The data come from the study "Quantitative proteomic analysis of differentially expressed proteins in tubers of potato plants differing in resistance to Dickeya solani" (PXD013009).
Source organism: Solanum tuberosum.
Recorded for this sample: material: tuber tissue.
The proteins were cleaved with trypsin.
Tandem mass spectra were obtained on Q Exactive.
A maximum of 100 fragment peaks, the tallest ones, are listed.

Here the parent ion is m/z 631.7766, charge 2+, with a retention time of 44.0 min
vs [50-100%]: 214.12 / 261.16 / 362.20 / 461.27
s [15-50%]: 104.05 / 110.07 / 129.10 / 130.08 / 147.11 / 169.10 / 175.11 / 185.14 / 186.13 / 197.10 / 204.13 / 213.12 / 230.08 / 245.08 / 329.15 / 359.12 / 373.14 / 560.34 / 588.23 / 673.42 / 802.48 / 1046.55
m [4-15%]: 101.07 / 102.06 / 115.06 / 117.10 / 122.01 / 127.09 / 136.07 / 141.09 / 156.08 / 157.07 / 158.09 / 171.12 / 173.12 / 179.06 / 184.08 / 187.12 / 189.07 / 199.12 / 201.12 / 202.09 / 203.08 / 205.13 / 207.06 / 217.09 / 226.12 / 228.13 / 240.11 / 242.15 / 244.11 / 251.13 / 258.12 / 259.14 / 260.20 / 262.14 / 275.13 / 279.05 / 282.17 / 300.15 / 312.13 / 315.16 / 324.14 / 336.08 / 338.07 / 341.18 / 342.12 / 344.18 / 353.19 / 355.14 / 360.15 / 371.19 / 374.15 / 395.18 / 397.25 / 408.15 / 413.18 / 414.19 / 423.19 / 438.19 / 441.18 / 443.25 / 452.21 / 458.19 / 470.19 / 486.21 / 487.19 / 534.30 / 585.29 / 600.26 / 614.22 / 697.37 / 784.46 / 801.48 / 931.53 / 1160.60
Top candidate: MGC(+45.99)EVYHHLK (confidence 90%)
Modified residues: methylthio (MMTS) blocking on C3; Mass error: -1.5 ppm; Backbone bonds with an ion: 4 of 9; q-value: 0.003; Observed mass: 1261.539 Da; Stretches of unproven order: M1-G2, C3-V5, Y6-H7, L9-K10
Peak annotations:
  260.20 y2
  397.25 y3
  697.37 y5
  189.07 b2
  104.05 imm(M)
  110.07 imm(H)
  136.07 imm(Y)